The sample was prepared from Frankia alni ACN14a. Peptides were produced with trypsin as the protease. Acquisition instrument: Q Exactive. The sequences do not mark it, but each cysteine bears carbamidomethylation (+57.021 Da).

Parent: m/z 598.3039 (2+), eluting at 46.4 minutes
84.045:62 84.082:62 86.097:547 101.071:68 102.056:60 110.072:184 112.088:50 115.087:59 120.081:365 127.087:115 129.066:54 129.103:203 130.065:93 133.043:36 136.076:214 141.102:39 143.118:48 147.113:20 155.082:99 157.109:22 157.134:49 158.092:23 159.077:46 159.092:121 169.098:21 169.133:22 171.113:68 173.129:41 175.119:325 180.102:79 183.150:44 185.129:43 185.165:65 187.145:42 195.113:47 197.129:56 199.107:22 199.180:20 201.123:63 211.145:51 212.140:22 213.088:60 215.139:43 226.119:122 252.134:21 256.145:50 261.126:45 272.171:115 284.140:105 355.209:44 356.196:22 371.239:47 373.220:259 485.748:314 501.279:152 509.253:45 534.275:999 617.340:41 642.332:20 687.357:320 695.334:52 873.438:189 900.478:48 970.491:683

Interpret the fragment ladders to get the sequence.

The precursor appears at m/z 598.3039 with charge 2+; its neutral mass is 1194.593 Da.

y-ion series, C-terminus onward, starting at 19.018 (water plus a proton):
y1 175.119: +156.101 = R
y3 373.220: +198.101 = possibly P + T
y4 501.279: +128.059 = Q
y5 687.357: +186.078 = W
y6 873.438: +186.081 = W
y7 970.491: +97.053 = P
MH+ - last y ion: 225.11 = possibly P + Q

Reading the b ions from the N-terminus, with a proton (1.007) as the start:
b(n) 129.066: +128.059 = possibly Q, or A + G
b(n) 226.119: +97.053 = P
b(n) 509.253: +283.134 = possibly P + W
b(n) 695.334: +186.081 = W

Result: <128.059>PPWWQ<198.101>R, incomplete where a mass is shown.

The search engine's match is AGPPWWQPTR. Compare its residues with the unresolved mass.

Gap 128.059 -> AG (128.059)
Gap 198.101 -> PT (198.100)
Total: 1194.593 Da calculated, 1194.593 Da from the precursor.

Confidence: 0.99
Fragment matches:
- 84.045: imm(Q-NH3)
- 101.071: a2
- 112.088: imm(R-NH3)
- 127.087: GP-CO internal
- 129.066: b2
- 155.082: GP internal
- 157.109: y1-H2O
- 158.092: y1-NH3
- 159.092: imm(W)
- 171.113: PT-CO internal
- 175.119: y1
- 195.113: PP internal
- 199.107: PT internal
- 226.119: b3
- 252.134: GPP internal
- 256.145: PW-CO internal
- 284.140: PW internal
- 355.209: y3-H2O
- 356.196: y3-NH3
- 373.220: y3
- 485.748: y7 2+
- 501.279: y4
- 509.253: b5
- 534.275: y8 2+
- 687.357: y5
- 695.334: b6
- 873.438: y6
- 970.491: y7